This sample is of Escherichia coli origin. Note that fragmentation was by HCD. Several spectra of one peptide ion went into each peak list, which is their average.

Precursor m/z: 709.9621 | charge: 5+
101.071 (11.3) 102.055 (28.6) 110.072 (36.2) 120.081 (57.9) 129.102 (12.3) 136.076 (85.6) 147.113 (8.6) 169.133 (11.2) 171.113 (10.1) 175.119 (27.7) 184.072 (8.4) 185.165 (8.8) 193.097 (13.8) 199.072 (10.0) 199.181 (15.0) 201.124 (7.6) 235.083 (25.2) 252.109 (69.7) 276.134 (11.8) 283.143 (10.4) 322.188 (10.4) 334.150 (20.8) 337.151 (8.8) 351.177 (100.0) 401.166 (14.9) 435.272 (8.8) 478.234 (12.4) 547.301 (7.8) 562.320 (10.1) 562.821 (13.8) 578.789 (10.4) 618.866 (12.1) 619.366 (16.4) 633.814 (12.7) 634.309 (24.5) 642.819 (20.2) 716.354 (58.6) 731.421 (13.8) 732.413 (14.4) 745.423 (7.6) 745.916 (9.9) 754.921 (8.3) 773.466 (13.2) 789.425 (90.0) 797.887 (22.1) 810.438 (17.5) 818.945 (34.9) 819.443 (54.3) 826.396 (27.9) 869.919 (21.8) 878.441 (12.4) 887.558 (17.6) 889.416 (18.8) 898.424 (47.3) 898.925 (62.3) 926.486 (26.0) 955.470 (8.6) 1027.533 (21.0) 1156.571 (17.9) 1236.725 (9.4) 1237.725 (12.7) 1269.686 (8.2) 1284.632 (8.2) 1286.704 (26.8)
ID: N[Deamidated]HVPVLAIAAHIPSSEIGSGYFQETHPQELFR
Est. probability: 0.98
Modified residues: deamidation on N1
Matched intensity: 65%
Cleavages seen: 17 of 31
Peak identities:
* 789.425 = y6
* 136.076 = imm Y
* 898.925 = y15(2+) M+1
* 716.354 = y11(2+)
* 120.081 = imm F
* 819.443 = b16(2+)
* 898.424 = y15(2+)
* 110.072 = imm H
* 102.055 = imm E
* 826.396 = y13(2+)
* 175.119 = y1
* 926.486 = y7
* 235.083 = b2-H2O
* 634.309 = y10-NH3(2+)
* 797.887 = y12(2+)
* 869.919 = y14(2+)
* 1027.533 = y8
* 334.150 = b3-H2O
* 642.819 = y10(2+)
* 889.416 = y15-H2O(2+)
* 1156.571 = y9
* 810.438 = b16-H2O(2+)
* 401.166 = int PSSE
* 732.413 = b7
* 562.821 = b11(2+)
* 633.814 = y10-H2O(2+)
* 276.134 = int FQ
* 101.071 = imm Q
* 322.188 = y2
* 578.789 = y9(2+)
* 171.113 = int IG
* 745.916 = b15-H2O(2+)
* 435.272 = y3
* 754.921 = b15(2+)
* 1284.632 = y10